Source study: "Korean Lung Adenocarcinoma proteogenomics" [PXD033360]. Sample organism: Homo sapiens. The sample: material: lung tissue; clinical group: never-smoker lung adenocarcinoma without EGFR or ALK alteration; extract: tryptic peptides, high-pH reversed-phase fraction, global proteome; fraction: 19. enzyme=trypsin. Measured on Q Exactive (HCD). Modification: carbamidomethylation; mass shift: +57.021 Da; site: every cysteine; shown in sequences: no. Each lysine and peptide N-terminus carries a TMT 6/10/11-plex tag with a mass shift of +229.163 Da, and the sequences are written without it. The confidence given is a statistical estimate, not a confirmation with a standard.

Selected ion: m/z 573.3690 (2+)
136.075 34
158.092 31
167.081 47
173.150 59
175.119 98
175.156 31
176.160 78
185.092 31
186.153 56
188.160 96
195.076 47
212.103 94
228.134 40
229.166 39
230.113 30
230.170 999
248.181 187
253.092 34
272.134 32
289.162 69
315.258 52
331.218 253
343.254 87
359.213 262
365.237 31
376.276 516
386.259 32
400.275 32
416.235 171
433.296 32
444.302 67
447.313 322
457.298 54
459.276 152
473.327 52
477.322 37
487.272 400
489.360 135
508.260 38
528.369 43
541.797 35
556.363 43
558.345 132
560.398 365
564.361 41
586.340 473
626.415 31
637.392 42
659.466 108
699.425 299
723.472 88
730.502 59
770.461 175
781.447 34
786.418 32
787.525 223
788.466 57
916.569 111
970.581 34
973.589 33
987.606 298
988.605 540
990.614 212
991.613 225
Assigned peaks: y1 = 376.276; y2 = 447.313; y3 = 560.398; y4 = 659.466; y5 = 730.502; y6 = 787.525; b1 = 359.213; b2 = 416.235; b3 = 487.272; b4 = 586.340; b5 = 699.425; b6 = 770.461; a1 = 331.218; a3 = 459.276; a4 = 558.345; parent-H2O^2 = 564.361; internal GAV = 228.134; tag ion = 230.170
Best candidate: EGAVLAK
Estimated confidence: very strong, 99%
Mods: only the fixed ones | Elemental formula: C46[13C]8H94N10[15N]2O14 | Calculated mass: 1144.7222 Da | Mass error: +1.1 ppm | Intensity explained: 58% | Bonds covered: 6 of 6 | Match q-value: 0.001 | Protein's organism: Homo sapiens | Precursor neutral mass: 1144.723 Da